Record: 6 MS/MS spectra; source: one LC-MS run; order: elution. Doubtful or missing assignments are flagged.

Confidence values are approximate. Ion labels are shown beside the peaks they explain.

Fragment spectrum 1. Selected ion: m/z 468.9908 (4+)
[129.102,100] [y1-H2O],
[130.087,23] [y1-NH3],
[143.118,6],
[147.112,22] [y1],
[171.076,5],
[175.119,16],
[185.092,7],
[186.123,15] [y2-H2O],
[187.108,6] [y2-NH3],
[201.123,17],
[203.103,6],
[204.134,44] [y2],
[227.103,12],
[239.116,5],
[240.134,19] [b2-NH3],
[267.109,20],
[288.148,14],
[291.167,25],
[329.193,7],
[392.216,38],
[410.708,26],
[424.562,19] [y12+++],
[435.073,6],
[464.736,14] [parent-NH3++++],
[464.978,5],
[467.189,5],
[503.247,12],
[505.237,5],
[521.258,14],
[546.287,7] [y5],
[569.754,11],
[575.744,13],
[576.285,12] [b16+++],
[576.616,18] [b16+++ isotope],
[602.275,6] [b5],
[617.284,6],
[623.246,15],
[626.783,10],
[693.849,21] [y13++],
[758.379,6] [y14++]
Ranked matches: {"KQTEN(+0.98)ARPSGEKENVGK": "about even"}
Observed mass: 1871.934 Da

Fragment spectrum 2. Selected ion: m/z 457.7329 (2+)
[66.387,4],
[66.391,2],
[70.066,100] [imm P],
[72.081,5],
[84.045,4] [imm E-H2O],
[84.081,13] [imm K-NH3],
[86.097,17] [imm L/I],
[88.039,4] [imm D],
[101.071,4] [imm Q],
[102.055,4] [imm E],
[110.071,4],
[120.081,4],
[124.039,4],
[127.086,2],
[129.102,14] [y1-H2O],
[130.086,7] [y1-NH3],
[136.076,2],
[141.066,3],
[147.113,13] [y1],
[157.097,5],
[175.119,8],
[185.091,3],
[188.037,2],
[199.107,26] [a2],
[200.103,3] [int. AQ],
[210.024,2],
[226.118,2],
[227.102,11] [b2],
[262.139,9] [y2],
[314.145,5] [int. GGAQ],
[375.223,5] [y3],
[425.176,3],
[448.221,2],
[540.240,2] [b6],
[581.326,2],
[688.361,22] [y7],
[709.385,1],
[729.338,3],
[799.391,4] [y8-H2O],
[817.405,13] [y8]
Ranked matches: {"PEGGAQLDK": "almost certain"}
Modified residues: none | Molecular formula: C38H63N11O15 | Bond coverage: 5 of 8 | Observed mass: 913.451 Da

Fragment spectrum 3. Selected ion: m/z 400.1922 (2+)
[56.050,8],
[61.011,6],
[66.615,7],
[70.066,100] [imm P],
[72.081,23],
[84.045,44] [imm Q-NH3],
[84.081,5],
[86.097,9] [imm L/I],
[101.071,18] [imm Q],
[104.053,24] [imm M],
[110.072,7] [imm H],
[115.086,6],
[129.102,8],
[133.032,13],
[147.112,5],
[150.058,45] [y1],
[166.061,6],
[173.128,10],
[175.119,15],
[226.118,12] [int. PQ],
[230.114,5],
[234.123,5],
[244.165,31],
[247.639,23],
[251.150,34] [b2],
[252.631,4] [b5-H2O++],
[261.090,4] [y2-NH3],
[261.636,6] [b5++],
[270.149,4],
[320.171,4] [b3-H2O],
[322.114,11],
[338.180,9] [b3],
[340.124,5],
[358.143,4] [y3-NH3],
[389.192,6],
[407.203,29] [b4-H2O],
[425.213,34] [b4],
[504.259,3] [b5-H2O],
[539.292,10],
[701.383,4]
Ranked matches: {"LHSSPQM": "almost certain"}
Modified residues: none | Molecular formula: C33H54N10O11S | Bond coverage: 5 of 6 | Observed mass: 798.370 Da | Termini: one end was not made by the enzyme

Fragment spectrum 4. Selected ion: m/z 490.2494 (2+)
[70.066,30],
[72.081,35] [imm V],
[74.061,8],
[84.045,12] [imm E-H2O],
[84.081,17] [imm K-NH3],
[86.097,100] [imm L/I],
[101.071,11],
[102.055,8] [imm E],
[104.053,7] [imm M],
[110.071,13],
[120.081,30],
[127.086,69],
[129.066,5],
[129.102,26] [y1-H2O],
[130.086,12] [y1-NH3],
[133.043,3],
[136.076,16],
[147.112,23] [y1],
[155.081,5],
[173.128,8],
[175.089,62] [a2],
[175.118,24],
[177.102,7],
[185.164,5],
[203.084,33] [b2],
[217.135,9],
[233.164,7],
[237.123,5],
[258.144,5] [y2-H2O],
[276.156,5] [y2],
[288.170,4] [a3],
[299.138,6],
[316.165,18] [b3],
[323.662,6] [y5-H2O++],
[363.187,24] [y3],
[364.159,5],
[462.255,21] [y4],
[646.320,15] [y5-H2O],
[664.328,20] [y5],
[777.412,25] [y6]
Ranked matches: {"AMLW(+15.99)VSEK": "highly likely"}
Modified residues: oxidation on W4 | Molecular formula: C44H70N10O13S | Bond coverage: 6 of 7 | Observed mass: 978.484 Da

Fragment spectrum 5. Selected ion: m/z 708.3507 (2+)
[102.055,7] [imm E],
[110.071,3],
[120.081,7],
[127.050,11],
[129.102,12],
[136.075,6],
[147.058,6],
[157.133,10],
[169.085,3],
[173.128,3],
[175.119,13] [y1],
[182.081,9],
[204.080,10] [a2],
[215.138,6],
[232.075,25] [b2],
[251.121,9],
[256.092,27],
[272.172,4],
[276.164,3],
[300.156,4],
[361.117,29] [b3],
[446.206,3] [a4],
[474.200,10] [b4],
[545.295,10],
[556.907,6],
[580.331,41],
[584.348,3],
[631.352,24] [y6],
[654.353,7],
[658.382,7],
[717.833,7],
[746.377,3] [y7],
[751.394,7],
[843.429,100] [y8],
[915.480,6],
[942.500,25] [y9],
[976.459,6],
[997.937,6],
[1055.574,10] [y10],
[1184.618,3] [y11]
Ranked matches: {"GC(+71.04)EIVPDVNVSGR": "more likely than not"}
Observed mass: 1414.687 Da

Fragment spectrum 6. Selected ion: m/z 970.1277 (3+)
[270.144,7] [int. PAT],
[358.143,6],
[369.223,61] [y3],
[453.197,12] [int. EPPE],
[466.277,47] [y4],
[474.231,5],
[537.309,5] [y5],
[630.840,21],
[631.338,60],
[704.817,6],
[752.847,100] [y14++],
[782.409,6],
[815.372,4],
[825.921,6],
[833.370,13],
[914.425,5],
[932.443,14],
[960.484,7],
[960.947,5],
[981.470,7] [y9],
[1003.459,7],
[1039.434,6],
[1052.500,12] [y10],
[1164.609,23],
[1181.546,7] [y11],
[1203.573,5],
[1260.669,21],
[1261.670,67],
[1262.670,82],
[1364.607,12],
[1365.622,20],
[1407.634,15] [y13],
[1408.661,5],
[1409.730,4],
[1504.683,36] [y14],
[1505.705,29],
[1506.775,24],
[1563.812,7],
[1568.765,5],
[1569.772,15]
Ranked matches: {"TVPATSGFSGGAVAAEPPEEAGEEEAPPPR selected as M+1": "highly likely"}
Modified residues: none | Molecular formula: C125H191N33O47 | Bond coverage: 8 of 29 | Observed mass: 2907.361 Da (M+1 peak)

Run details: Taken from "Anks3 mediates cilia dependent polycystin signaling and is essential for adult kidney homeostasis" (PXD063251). Biological source: Mus musculus. Recorded for this sample: strain: Pkd1 flox/flox; Pax8rtTA; TetOCre; material: primary kidney cell culture; extract: anti-Anks3 immunoprecipitate, 75 kDa gel band. For digestion, trypsin was used. The data come from Q Exactive Plus.